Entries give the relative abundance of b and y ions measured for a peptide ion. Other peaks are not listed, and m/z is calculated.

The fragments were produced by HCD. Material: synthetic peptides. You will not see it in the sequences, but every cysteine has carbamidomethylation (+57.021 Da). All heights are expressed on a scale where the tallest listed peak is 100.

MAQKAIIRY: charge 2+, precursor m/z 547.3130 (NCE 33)
```
1) 182.081 <32> = y1+
2) 203.085 <18> = b2+
3) 331.143 <12> = b3+
4) 338.182 <10> = y2+
5) 382.245 <8> = y6++
6) 446.274 <7> = y7++
7) 451.266 <19> = y3+
8) 456.776 <6> = b8++
9) 481.793 <23> = y8++
10) 530.276 <8> = b5+
11) 564.350 <28> = y4+
12) 635.388 <100> = y5+
13) 643.360 <6> = b6+
14) 763.482 <71> = y6+
15) 891.541 <28> = y7+
16) 962.578 <16> = y8+
```

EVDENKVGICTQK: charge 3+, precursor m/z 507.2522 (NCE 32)
```
1) 138.089 <3> = y2++
2) 147.113 <18> = y1+
3) 229.118 <8> = b2+
4) 268.628 <2> = y4++
5) 275.171 <6> = y2+
6) 325.171 <2> = y5++
7) 376.219 <15> = y3+
8) 467.263 <12> = y8++
9) 524.284 <26> = y9++
10) 536.250 <57> = y4+
11) 588.806 <8> = y10++
12) 646.319 <61> = y11++
13) 649.334 <15> = y5+
14) 695.853 <3> = y12++
15) 706.355 <100> = y6+
16) 805.424 <51> = y7+
17) 933.519 <5> = y8+
```

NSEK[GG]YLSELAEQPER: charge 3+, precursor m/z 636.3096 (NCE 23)
```
1) 175.119 <6> = y1+
2) 201.111 <2> = y3++
3) 202.082 <12> = b2+
4) 265.140 <3> = y4++
5) 329.661 <5> = y5++
6) 331.125 <4> = b3+
7) 365.180 <9> = y6++
8) 401.214 <71> = y3+
9) 421.722 <15> = y7++
10) 425.209 <4> = b6++
11) 468.725 <5> = b7++
12) 486.243 <4> = y8++
13) 529.273 <39> = y4+
14) 529.759 <8> = y9++
15) 533.246 <19> = b8++
16) 573.263 <7> = b4+
17) 586.301 <5> = y10++
18) 589.788 <25> = b9++
19) 625.307 <21> = b10++
20) 658.315 <86> = y5+
21) 667.833 <3> = y11++
22) 689.828 <11> = b11++
23) 729.353 <100> = y6+
24) 736.326 <11> = b5+
25) 753.857 <9> = b12++
26) 788.902 <9> = y12++
27) 842.437 <32> = y7+
28) 849.410 <20> = b6+
29) 853.423 <13> = y13++
30) 896.939 <8> = y14++
31) 936.442 <8> = b7+
32) 971.479 <10> = y8+
33) 1058.511 <11> = y9+
34) 1065.485 <39> = b8+
35) 1178.569 <10> = b9+
36) 1249.606 <6> = b10+
37) 1378.649 <3> = b11+
```

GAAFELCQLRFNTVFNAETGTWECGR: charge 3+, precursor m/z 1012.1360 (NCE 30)
```
1) 129.066 <8> = b2+
2) 175.119 <9> = y1+
3) 200.103 <33> = b3+
4) 232.140 <8> = y2+
5) 347.171 <8> = b4+
6) 392.171 <32> = y3+
7) 476.214 <13> = b5+
8) 521.214 <29> = y4+
9) 573.790 <2> = b10++
10) 589.298 <14> = b6+
11) 704.346 <4> = b12++
12) 707.293 <34> = y5+
13) 749.329 <8> = b7+
14) 754.869 <22> = b13++
15) 808.341 <22> = y6+
16) 865.362 <77> = y7+
17) 877.387 <3> = b8+
18) 966.410 <100> = y8+
19) 970.478 <10> = b17++
20) 990.471 <16> = b9+
21) 1022.968 <20> = y17++
22) 1079.510 <18> = y18++
23) 1095.452 <74> = y9+
24) 1143.540 <12> = y19++
25) 1146.572 <27> = b10+
26) 1166.490 <48> = y10+
27) 1223.555 <30> = y20++
28) 1280.097 <34> = y21++
29) 1293.641 <10> = b11+
30) 1344.618 <26> = y22++
31) 1407.684 <8> = b12+
32) 1418.152 <7> = y23++
33) 1427.601 <63> = y12+
34) 1508.731 <7> = b13+
35) 1526.669 <7> = y13+
36) 1607.800 <13> = b14+
```

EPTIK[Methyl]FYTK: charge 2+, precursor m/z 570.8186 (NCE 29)
```
1) 147.113 <55> = y1+
2) 227.103 <4> = b2+
3) 248.160 <44> = y2+
4) 407.247 <2> = y6++
5) 411.224 <8> = y3+
6) 457.771 <18> = y7++
7) 506.297 <100> = y8++
8) 558.292 <15> = y4+
9) 583.345 <2> = b5+
10) 700.403 <29> = y5+
11) 730.413 <2> = b6+
12) 813.487 <12> = y6+
13) 893.477 <6> = b7+
14) 914.535 <24> = y7+
15) 1011.587 <4> = y8+
```

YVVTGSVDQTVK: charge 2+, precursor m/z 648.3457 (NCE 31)
```
1) 147.113 <14> = y1+
2) 263.139 <100> = b2+
3) 347.229 <5> = y3+
4) 362.207 <11> = b3+
5) 463.255 <4> = b4+
6) 475.287 <9> = y4+
7) 590.314 <12> = y5+
8) 689.383 <7> = y6+
9) 776.415 <10> = y7+
10) 833.436 <61> = y8+
11) 934.484 <93> = y9+
12) 1033.552 <80> = y10+
```

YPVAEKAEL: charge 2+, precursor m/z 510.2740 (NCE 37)
```
1) 132.102 <28> = y1+
2) 261.123 <39> = b2+
3) 360.192 <6> = b3+
4) 428.742 <39> = y8++
5) 431.229 <5> = b4+
6) 460.277 <49> = y4+
7) 560.271 <6> = b5+
8) 589.319 <26> = y5+
9) 660.356 <100> = y6+
10) 688.366 <2> = b6+
11) 759.425 <44> = y7+
12) 856.477 <12> = y8+
```

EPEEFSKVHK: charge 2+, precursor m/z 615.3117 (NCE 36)
```
1) 147.113 <50> = y1+
2) 227.103 <23> = b2+
3) 284.172 <100> = y2+
4) 356.145 <13> = b3+
5) 373.221 <6> = y6++
6) 383.240 <36> = y3+
7) 437.743 <6> = y7++
8) 502.264 <3> = y8++
9) 511.335 <17> = y4+
10) 542.259 <11> = b9++
11) 550.790 <18> = y9++
12) 598.367 <69> = y5+
13) 745.436 <55> = y6+
14) 874.478 <29> = y7+
15) 1003.521 <38> = y8+
16) 1083.510 <12> = b9+
```